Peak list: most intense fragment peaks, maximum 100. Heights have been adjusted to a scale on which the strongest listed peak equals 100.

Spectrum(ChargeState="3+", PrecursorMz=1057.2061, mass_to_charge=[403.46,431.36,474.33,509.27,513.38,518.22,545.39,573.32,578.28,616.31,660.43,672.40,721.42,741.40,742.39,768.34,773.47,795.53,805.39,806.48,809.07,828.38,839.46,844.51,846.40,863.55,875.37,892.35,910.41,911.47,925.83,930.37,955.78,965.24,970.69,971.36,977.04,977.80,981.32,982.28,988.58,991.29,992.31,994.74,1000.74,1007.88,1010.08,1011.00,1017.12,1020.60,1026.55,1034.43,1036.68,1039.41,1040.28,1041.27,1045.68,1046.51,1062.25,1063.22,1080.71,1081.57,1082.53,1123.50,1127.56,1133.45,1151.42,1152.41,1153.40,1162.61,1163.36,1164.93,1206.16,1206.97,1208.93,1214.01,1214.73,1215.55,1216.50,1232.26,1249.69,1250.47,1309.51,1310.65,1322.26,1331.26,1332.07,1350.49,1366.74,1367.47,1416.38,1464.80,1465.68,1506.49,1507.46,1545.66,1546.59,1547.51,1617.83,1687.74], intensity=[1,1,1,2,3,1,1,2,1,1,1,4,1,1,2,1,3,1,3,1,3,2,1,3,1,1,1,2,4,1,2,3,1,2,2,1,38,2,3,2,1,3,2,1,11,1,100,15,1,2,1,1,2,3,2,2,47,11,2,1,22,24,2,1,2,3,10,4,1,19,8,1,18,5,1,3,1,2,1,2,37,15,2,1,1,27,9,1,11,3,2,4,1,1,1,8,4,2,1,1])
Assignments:
* 1010.08 = y20²⁺
* 1045.68 = y21²⁺
* 977.04 = y29³⁺
* 1249.69 = y25²⁺
* 1331.26 = y26²⁺
* 1080.71 = b11 or y22²⁺
* 1162.61 = y23²⁺
* 1206.16 = y24²⁺
* 1000.74 = y30³⁺
* 1366.74 = y27²⁺
* 1151.42 = b12
* 1545.66 = y15
* 1152.41 = b12 iso1
* 1546.59 = y15 iso1
* 672.40 = b7
* 773.47 = y15²⁺
* 1133.45 = b12-H2O
* 844.51 = y17²⁺
* 809.07 = y16²⁺
* 513.38 = y5
* 1416.38 = y28²⁺
* 828.38 = b9-H2O
* 1036.68 = y21-H2O²⁺
Sequence: VAAPVAYSSYAAPAYAAPAYSTYAAHAPVVAK
How sure: near certain
Modified residues: none
Intensity explained: 65%
Backbone bonds with an ion: 14 of 31
Protein: Cuticle protein (BEMITA_LOCUS4195, A0A9P0A2F5)
Residues: 53-84
Precursor neutral mass: 3168.596 Da
Order taken from the database: V1-A2, Y10-A11, P13-Y15, P18-A27, P28-K32

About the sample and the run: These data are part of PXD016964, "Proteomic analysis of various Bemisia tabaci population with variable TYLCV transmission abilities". The sample derives from Bemisia tabaci. Recorded for this sample: material: whole adult insects; medium: cotton seedlings. Enzyme: trypsin. Which instrument? LTQ Orbitrap Velos. Fragment m/z values are accurate only to about 0.5.